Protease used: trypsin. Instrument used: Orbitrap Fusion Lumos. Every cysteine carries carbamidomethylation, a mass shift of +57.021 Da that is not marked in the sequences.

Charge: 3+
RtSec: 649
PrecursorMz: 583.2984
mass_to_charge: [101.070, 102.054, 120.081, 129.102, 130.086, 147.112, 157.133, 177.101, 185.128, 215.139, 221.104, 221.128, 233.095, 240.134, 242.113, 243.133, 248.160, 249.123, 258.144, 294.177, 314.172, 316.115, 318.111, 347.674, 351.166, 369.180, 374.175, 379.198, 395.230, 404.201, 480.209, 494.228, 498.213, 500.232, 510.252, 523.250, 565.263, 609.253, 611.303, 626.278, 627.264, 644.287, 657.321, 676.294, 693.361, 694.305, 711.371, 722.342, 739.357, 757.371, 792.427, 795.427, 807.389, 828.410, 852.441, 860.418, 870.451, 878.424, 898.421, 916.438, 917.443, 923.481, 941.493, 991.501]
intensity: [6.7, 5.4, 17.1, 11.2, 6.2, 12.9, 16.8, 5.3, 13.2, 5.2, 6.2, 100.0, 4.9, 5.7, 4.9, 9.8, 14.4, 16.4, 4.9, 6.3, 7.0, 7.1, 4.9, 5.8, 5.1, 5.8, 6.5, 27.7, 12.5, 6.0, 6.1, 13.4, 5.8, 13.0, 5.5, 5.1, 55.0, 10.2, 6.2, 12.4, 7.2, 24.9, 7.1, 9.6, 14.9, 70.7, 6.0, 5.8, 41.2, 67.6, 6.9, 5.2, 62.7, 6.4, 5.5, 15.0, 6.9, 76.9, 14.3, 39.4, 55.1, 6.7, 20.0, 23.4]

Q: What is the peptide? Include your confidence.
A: EKEEQILALEADMTK (confidence 99%)

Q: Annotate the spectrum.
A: {"Imm-Q": 101.070, "a1": 102.054, "y1-18": 129.102, "y1-17": 130.086, "y1": 147.112, "int LA-28": 157.133, "int LA": 185.128, "int LE-28": 215.139, "int MT": 233.095, "b2-18": 240.134, "int LE": 243.133, "y2": 248.160, "b2": 258.144, "int ALE": 314.172, "int EAD": 316.115, "int ADM": 318.111, "y3": 379.198, "y7^2": 404.201, "y4": 494.228, "b4-18": 498.213, "int EEQI": 500.232, "y5": 565.263, "b5-18": 626.278, "b5-17": 627.264, "b5": 644.287, "y6-18": 676.294, "y6": 694.305, "b6-18": 739.357, "b6": 757.371, "y7": 807.389, "b7-18": 852.441, "y8-18": 860.418, "b7": 870.451, "y8": 878.424, "b8-18": 923.481, "b8": 941.493, "y9": 991.501}

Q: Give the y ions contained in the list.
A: y1, y2, y3, y4, y5, y6, y7, y8 and y9.

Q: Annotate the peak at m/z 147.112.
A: Peak m/z 147.112 -> y1: the last residue (K), charge 1+.

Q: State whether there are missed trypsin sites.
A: Cleavage did not occur after K2; the total is 1.